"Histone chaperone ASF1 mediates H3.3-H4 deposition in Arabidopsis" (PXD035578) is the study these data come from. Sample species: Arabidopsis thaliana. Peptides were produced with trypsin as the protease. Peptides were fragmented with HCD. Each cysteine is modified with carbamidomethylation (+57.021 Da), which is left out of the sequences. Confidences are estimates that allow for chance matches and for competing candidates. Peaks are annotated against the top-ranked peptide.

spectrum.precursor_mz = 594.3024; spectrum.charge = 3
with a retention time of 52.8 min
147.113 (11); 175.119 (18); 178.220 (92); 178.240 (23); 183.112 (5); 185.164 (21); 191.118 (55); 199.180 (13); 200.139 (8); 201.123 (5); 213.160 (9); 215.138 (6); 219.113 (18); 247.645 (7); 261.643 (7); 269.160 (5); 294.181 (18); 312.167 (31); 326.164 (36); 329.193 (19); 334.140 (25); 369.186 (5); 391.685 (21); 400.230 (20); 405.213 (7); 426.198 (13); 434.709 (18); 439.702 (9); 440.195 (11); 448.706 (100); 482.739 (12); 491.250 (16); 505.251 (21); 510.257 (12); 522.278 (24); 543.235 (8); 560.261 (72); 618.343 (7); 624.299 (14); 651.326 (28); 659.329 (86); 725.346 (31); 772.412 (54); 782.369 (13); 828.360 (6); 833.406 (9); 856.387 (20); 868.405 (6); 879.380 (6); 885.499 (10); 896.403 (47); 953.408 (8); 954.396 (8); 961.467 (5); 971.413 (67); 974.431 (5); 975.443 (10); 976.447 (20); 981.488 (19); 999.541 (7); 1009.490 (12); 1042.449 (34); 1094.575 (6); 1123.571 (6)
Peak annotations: y1 175.119, y3 329.193, y4 400.230, y5 560.261, y6 659.329, y7 772.412, y8 885.499, y9 999.541, b4 522.278, b4^2+ 261.643, b5 651.326, b5^2+ 326.164, b6^2+ 391.685, b7 896.403, b7^2+ 448.706, b8 1009.490, b8^2+ 505.251, y3-NH3 312.167, y5-NH3 543.235, b7-NH3 879.380, b7-H2O^2+ 439.702, b7-NH3^2+ 440.195, a7 868.405, a8 981.488, internal LV-CO 185.164, internal LV 213.160
Peptide call: ERVHEMNILVCAPGR (very strong, 99%)
Chemical formula: C74H125N25O22S2; Calculated mass: 1779.8872 Da; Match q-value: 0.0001
Another precursor seems to contribute: FADMTNSEFK, charge 2, m/z 595.26; its peaks: y1 147.113, b2 219.113, y2 294.181, b3 334.140, y4 510.257, y5 624.299, y6 725.346, y7 856.387, y8 971.413, y9 1042.449